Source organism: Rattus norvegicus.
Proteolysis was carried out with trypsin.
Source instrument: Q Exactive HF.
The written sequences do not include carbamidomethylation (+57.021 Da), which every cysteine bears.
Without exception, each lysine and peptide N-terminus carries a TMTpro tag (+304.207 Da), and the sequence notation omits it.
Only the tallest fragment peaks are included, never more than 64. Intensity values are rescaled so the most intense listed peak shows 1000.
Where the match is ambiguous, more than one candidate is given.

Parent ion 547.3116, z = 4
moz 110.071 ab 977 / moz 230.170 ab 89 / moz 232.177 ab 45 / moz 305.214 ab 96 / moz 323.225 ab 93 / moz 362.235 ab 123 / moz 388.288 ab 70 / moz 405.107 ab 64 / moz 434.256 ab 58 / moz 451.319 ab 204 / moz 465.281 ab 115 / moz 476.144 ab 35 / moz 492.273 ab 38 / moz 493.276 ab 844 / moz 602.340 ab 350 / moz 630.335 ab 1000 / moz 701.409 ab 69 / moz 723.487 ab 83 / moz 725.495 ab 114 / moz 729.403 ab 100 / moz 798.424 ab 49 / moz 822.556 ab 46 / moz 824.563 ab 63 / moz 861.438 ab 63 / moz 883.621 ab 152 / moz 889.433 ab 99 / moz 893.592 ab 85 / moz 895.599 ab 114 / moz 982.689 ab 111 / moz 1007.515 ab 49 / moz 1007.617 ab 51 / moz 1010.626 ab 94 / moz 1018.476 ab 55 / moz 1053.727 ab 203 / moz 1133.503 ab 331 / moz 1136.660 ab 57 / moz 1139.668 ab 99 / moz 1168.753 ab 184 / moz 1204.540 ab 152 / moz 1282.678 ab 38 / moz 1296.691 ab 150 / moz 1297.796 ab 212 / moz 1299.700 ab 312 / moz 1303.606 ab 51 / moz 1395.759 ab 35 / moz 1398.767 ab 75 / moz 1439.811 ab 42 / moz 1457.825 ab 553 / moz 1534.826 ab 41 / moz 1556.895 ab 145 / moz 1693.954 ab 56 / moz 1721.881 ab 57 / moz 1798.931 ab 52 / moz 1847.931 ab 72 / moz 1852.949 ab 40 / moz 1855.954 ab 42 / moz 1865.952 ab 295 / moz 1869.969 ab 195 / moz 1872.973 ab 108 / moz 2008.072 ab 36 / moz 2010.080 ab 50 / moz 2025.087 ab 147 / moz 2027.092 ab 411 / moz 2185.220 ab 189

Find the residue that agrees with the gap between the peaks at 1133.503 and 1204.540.
The peaks are 71.037 apart, matching alanine (A) with residue mass 71.037.

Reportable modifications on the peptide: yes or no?
No.

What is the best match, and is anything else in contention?
GMHVCEDAVKK
ID confidence: almost certain

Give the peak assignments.
b(3) at 630.335, imm(H) at 110.071, b(2) at 493.276, y(7) at 1457.825, a(3) at 602.340, b(7) at 1133.503, y(6) at 1297.796, y(1) at 451.319, y(4) at 1053.727, y(5) at 1168.753, b(8) at 1204.540, y(2) at 883.621, y(8) at 1556.895, b(1) at 362.235, a(2) at 465.281, y(3) at 982.689, b(4) at 729.403, b(5) at 889.433, whole tag at 305.214, a(4) at 701.409, internal CED at 405.107, a(5) at 861.438, y(9) at 1693.954, b(6) at 1018.476, b(9) at 1303.606, y(7)-H2O at 1439.811, internal CEDA at 476.144